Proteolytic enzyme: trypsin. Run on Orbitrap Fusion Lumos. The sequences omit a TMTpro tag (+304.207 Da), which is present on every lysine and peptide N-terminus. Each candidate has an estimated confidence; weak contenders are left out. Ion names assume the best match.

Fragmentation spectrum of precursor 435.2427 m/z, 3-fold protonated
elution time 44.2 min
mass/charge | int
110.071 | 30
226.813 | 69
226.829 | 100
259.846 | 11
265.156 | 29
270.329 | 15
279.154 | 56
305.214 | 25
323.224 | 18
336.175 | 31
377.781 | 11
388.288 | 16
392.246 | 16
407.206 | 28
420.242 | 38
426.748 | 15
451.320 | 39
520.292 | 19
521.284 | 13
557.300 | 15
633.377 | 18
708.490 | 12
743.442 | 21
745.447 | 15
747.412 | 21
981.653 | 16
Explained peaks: y3 at 407.206 | y4 at 520.292 | y5 at 633.377 | y6 at 747.412 | b1 at 420.242 | b2 at 557.300 | b2²⁺ at 279.154 | b3²⁺ at 336.175 | a1 at 392.246 | immonium H at 110.071 | intact tag at 305.214
Best hit: N[+0.9840]HNLIMTR
How sure: 99%
PTMs: deamidation on N1
Elemental formula: C49[13C]7H95N15[15N]2O16S
Calculated monoisotopic mass: 1302.7039 Da
Cleavages seen: 5 of 7
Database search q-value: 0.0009
Stretches of unproven order: M6-R8